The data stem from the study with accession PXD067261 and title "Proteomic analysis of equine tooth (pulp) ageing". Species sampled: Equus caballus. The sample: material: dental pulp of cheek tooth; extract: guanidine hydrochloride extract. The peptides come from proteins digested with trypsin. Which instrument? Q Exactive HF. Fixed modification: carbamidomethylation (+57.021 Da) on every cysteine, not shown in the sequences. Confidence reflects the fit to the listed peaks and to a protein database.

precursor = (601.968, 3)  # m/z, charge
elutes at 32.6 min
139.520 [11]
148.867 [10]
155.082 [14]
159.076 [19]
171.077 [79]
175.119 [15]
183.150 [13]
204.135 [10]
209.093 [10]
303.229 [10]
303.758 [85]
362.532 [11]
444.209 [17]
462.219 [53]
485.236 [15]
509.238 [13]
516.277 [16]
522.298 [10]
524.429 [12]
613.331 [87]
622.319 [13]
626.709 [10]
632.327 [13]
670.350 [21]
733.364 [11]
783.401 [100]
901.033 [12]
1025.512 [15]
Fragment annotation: 159.076 (b2), 204.135 (y2), 509.238 (int(PP[+15.9949]GPSG)), 516.277 (y6), 613.331 (y7), 632.327 (y15-H2O²⁺), 670.350 (y8), 783.401 (y9)
Call: TGPP[+15.9949]GPSGISGPP[+15.9949]GPP[+15.9949]GAAGK (0.30)
Neutral mass: 1802.882 Da